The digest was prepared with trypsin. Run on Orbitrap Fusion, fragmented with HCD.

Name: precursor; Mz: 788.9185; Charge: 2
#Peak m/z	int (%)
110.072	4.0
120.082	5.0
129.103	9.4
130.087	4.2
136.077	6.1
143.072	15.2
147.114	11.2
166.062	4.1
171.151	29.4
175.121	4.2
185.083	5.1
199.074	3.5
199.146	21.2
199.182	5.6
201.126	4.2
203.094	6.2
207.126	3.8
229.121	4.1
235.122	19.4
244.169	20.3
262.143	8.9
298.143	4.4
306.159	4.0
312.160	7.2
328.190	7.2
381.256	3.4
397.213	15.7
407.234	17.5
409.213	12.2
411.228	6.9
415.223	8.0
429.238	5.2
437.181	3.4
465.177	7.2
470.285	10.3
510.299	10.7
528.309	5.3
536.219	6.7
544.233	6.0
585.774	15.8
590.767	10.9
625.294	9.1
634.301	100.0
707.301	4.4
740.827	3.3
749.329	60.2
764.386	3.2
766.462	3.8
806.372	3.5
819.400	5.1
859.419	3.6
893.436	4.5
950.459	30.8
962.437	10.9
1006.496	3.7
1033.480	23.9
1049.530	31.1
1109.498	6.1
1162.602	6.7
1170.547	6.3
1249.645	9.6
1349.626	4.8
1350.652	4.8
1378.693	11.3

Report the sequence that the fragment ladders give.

Precursor m/z = 788.9185, charge = 2+, neutral mass = 1575.822 Da.

Reading from the C-terminal end, the y series starts at water plus a proton (19.018):
y1 147.114: +128.096 = K
y2 244.169: +97.055 = P
y3 407.234: +163.065 = Y
y? 764.386: +357.152 = residues not identified by this step
y? 893.436: +129.050 = E
y? 950.459: +57.023 = G
y? 1049.530: +99.071 = V
y? 1162.602: +113.072 = L/I
y? 1249.645: +87.043 = S
y? 1378.693: +129.048 = E
From the last y ion to the intact peptide (MH+): 198.14 = perhaps V + V

b series, reading in from the N-terminus, initial value a proton (1.007):
b2 199.146: +198.139 = perhaps V + V
b3 328.190: +129.044 = E
b4 415.223: +87.033 = S
b5 528.309: +113.086 = L/I

Reading, N- to C-terminus: [gap 198.139]ESLVGE[gap 357.152]YPK (unresolved stretches are given as masses). Any L could be I.

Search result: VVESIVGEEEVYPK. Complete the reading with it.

VV accounts for the 198.139 gap (calc. 198.137).
EEV accounts for the 357.152 gap (calc. 357.154).
Total: 1575.803 Da calculated, 1575.822 Da from the precursor.

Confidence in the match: 99%
Marked peaks: 1049.530 (y(9)); 950.459 (y(8)); 171.151 (a(2)); 199.146 (b(2)); 244.169 (y(2)); 407.234 (y(3)); 397.213 (b(4)-H2O); 1378.693 (y(12)); 147.114 (y(1)); 510.299 (b(5)-H2O); 1249.645 (y(11)); 129.103 (y(1)-H2O); 415.223 (b(4)); 328.190 (b(3)); 1162.602 (y(10)); 136.077 (Imm-Y); 528.309 (b(5)); 429.238 (int. VESI); 893.436 (y(7)); 130.087 (y(1)-NH3); 764.386 (y(6))